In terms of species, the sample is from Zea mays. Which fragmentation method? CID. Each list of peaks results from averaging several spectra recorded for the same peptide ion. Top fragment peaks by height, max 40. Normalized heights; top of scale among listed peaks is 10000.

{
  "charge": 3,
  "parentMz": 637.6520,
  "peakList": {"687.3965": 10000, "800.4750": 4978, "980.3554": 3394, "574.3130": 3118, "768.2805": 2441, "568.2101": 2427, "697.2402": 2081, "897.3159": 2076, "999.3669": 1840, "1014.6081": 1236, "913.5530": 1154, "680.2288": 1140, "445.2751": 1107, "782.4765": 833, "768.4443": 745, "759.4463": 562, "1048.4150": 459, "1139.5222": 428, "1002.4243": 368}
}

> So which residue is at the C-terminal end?
Lysine, written K.

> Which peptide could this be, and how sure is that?
M[Oxidation]GSFEEAETLLLEALNK 99%

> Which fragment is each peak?
y4 at 445.2751; b5 at 568.2101; y5 at 574.3130; y6 at 687.3965; b6 at 697.2402; b7 at 768.2805; y7-H2O at 782.4765; y7 at 800.4750; b8 at 897.3159; y8 at 913.5530; b9-H2O at 980.3554; y9 at 1014.6081